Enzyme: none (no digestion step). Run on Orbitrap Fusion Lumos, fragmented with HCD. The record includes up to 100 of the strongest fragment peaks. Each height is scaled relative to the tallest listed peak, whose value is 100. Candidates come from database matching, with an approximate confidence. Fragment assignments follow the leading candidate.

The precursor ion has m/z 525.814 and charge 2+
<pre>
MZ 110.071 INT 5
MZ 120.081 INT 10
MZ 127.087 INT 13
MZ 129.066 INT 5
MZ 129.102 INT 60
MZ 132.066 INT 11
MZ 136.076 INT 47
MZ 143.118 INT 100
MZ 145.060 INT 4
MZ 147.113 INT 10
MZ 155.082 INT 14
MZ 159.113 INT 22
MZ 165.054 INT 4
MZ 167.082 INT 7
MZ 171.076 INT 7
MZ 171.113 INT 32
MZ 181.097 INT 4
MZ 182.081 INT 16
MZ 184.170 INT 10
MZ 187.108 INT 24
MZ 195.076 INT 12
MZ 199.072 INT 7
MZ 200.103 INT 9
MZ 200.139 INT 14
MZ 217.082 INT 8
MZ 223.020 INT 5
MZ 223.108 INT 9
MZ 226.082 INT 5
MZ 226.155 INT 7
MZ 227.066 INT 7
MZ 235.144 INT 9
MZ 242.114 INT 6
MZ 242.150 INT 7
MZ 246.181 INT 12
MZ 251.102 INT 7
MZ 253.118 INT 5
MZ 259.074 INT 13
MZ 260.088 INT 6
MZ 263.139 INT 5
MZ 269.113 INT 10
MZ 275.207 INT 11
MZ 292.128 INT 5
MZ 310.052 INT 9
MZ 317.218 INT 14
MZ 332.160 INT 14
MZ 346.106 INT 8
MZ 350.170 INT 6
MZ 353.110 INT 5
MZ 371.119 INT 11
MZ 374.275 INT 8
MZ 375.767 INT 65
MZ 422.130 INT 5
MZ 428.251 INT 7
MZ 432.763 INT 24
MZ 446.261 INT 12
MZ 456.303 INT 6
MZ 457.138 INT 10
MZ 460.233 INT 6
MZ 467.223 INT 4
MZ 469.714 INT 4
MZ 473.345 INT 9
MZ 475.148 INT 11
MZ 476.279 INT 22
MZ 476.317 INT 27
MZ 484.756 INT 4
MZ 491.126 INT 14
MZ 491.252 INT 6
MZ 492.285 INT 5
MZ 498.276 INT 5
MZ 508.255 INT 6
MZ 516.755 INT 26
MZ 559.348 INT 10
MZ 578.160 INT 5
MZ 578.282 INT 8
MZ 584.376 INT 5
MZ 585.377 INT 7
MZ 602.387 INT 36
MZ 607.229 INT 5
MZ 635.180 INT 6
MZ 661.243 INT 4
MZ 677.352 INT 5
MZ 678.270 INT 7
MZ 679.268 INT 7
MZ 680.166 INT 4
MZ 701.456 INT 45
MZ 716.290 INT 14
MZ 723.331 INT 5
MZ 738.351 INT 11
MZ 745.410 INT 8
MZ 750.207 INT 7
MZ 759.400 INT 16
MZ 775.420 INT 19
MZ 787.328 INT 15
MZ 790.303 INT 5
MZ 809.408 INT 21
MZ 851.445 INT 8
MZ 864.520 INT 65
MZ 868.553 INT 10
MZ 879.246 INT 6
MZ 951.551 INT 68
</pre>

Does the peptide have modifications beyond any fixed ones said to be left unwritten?
Negative.

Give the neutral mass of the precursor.
1049.613 Da, i.e. (m/z − 1.00728) × 2.

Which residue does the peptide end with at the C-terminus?
K, that is, lysine.

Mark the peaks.
147.11 y1, 275.21 y2, 374.28 y3, 473.35 y4, 602.39 y5, 701.46 y6, 864.52 y7, 432.76 y7++, 951.55 y8, 476.28 y8++, 187.11 b2, 350.17 b3, 578.28 b5, 677.35 b6, 129.10 y1-H2O, 584.38 y5-H2O, 332.16 b3-H2O, 159.11 a2, 491.25 YVEV internal, 136.08 Y immonium

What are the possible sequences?
  VSYVEVVKK - secure, 99%